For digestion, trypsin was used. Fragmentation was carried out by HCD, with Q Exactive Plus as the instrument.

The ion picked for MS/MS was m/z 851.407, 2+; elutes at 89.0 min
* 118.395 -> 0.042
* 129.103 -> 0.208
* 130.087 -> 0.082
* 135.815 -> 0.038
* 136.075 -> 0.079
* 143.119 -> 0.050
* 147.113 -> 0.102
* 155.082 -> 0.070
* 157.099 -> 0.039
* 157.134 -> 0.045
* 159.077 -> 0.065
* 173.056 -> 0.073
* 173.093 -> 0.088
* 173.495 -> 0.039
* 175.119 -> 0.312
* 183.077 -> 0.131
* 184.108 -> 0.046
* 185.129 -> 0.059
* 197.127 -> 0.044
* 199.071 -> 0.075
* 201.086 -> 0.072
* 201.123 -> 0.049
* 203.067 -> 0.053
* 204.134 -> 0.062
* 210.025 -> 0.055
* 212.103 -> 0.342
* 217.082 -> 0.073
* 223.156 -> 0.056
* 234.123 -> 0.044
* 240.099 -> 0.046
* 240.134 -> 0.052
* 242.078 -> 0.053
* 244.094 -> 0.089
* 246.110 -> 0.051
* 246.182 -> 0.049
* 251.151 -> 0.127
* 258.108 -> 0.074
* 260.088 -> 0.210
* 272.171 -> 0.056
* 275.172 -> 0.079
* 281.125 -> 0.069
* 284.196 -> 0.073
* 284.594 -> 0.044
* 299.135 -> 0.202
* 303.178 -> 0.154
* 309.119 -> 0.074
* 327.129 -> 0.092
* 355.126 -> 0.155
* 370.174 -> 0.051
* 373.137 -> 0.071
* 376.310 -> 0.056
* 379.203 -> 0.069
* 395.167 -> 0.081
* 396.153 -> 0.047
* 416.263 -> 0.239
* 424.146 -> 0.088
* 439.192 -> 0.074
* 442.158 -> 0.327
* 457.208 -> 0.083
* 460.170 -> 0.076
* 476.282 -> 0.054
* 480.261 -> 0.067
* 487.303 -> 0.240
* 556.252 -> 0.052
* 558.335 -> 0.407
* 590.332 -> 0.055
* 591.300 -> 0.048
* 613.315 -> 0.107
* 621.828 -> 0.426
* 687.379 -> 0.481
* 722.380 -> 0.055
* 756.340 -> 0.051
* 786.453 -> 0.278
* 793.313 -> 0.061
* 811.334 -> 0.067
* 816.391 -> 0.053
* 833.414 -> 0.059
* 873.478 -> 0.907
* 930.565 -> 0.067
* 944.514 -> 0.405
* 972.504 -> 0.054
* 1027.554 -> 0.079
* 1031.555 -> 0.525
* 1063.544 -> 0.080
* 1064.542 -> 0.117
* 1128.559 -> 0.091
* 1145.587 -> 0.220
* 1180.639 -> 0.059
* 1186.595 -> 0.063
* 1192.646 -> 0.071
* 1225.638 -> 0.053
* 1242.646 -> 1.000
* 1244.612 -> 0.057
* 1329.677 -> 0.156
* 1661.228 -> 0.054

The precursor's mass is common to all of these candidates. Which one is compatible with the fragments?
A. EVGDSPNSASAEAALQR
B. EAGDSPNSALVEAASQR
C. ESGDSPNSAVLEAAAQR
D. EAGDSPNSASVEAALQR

D, namely EAGDSPNSASVEAALQR.

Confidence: high, 99%
Peaks accounted for:
y1	175.119
y2	303.178
y3	416.263
y4	487.303
y5	558.335
y6	687.379
y7	786.453
y8	873.478
y9	944.514
y10	1031.555
y11	1145.587
y12	1242.646
y12++	621.828
y13	1329.677
b2	201.086
b3	258.108
b4	373.137
b5	460.170
y11-NH3	1128.559
y12-NH3	1225.638
y12-NH3++	613.315
b2-H2O	183.077
b3-H2O	240.099
b4-H2O	355.126
b5-H2O	442.158
b9-H2O	811.334
a2	173.093
internal-AL-CO	157.134
internal-SA	159.077
internal-GD	173.056
internal-PN-CO	184.108
internal-AL	185.129
internal-DS	203.067
internal-PN	212.103
internal-GDS-H2O	242.078
internal-AGD	244.094
internal-SAS	246.110
internal-GDS	260.088
internal-SPN-H2O	281.125
internal-SPN	299.135
internal-PNSA	370.174
internal-PNSAS	457.208